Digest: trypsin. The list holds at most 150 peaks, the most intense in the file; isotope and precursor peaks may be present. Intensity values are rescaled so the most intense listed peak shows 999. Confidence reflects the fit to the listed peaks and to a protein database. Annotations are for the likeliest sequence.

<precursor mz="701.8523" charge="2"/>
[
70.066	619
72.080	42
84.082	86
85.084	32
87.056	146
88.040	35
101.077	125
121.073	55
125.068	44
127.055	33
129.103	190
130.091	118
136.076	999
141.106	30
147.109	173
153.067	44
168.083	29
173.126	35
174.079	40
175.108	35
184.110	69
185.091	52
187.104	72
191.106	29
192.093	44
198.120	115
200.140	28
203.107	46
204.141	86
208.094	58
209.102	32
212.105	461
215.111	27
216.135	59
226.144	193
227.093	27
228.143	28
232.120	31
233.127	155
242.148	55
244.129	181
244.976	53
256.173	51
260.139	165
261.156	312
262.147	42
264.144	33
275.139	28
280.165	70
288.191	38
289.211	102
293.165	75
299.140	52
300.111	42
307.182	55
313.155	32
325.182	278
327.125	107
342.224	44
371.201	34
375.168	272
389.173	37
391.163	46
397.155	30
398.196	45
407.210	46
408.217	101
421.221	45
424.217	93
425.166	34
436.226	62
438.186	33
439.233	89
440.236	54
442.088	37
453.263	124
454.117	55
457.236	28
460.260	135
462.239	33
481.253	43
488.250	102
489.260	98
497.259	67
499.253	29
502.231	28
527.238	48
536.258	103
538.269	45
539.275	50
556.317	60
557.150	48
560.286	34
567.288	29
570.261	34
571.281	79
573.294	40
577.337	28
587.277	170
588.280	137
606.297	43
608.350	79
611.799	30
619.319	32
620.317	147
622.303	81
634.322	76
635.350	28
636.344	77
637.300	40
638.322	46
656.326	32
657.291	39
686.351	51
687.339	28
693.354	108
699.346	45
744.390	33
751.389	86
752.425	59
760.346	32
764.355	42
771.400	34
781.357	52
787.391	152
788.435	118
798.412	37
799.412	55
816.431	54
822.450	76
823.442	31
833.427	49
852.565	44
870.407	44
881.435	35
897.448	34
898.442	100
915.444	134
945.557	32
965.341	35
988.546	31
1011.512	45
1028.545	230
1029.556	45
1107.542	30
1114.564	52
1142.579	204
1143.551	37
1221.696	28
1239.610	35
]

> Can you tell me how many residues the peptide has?
The peptide is 11 residues long.

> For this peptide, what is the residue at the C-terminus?
Lysine, i.e. K.

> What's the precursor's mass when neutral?
1401.690 Da. Working: subtract the proton mass 1.00728 from the m/z, then multiply by 2.

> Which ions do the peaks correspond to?
70.066: imm. P; 72.080: imm. V; 84.082: imm. K-17; 87.056: imm. N; 129.103: y1-18; 130.091: y1-17; 136.076: imm. Y; 147.109: y1; 184.110: internal PN-28; 212.105: internal PN; 233.127: a2; 242.148: internal LQ; 244.129: y2-17; 261.156: y2; 325.182: internal PNL; 375.168: b3; 424.217: y3; 457.236: internal NLQT; 460.260: a4; 488.250: b4; 570.261: y4-17; 587.277: y4; 611.799: y10-17^2; 620.317: y10^2; 686.351: y5; 693.354: p-17^2; 699.346: b6-18; 787.391: y6; 788.435: a7; 798.412: b7-18; 799.412: b7-17; 816.431: b7; 897.448: y7-18; 898.442: y7-17; 915.444: y7; 1011.512: y8-17; 1028.545: y8; 1029.556: y8 M+1; 1114.564: a9; 1142.579: b9; 1239.610: y10

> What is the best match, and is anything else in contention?
YPNLQTVYYNK (firm)

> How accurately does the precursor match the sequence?
Error -2.0 ppm vs. calculated m/z 701.8537.

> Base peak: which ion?
Peak at m/z 136.076, assigned imm. Y: the immonium ion of tyrosine.

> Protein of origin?
Sidoreflexin (408539, A0A7M7R4H7), residues 309 to 319.

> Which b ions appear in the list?
b3, b4, b7 and b9.